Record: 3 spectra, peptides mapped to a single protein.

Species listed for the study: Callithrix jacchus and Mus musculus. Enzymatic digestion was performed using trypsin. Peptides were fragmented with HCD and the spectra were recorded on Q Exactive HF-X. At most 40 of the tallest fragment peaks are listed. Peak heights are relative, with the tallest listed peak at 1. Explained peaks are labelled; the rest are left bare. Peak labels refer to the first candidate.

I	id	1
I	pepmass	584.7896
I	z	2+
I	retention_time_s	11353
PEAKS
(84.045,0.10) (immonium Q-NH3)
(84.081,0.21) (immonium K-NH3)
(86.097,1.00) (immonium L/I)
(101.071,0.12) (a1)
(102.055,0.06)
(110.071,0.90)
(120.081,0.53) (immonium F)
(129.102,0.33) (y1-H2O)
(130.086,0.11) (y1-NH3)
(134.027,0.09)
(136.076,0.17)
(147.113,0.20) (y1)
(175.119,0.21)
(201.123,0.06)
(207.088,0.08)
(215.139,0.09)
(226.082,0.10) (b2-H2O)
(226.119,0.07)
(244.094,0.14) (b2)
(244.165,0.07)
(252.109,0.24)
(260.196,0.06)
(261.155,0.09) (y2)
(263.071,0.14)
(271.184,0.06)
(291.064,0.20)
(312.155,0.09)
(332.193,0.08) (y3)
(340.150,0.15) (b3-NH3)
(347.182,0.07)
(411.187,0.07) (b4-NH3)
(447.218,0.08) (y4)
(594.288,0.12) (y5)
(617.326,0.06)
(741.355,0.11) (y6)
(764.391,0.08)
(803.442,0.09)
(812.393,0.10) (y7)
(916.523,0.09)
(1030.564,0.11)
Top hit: QDIAFFDANK
Confidence in the match: fairly high
Next best: -

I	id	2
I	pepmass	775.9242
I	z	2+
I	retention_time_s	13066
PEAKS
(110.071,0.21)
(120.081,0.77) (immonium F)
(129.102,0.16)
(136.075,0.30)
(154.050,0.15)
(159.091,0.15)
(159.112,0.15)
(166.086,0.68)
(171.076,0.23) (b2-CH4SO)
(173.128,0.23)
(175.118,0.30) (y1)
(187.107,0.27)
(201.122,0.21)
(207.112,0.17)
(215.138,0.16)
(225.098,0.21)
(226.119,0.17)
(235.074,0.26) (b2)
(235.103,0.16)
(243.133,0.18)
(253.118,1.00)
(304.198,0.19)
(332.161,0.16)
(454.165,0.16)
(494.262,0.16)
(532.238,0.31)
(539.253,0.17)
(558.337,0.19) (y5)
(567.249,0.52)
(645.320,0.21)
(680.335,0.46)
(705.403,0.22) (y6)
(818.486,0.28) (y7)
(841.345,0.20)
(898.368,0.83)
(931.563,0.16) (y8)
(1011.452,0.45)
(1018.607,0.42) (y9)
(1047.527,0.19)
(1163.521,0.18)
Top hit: SM(ox)ANLSILFGQVVR
Confidence in the match: high
Next best: -

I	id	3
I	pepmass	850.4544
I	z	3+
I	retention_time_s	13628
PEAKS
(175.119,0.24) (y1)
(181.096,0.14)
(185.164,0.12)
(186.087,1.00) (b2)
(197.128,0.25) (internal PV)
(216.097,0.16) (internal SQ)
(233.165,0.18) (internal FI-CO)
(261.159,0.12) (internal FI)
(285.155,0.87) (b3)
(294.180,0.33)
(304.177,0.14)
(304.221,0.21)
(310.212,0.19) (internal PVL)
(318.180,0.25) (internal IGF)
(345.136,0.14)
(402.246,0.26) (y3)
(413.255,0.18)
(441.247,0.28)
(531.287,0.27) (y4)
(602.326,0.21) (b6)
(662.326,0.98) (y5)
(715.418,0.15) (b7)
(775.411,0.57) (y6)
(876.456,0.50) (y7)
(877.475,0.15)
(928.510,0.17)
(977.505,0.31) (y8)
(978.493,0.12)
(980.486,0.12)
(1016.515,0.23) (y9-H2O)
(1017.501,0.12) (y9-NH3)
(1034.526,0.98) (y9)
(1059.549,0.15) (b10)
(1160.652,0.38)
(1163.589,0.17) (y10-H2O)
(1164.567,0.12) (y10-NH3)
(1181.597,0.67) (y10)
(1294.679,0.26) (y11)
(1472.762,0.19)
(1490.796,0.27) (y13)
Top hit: GQVIGFISQEPVLFGTTIMENIR
Confidence in the match: high
Next best: -

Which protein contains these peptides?
Mitochondrial potassium channel ATP-binding subunit (ABCB8, U3F3I1, Callithrix jacchus).

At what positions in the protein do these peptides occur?
QDIAFFDANK (221-230), SMANLSILFGQVVR (407-420), GQVIGFISQEPVLFGTTIMENIR (531-553).

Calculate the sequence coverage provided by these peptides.
47 out of 718 residues (7%).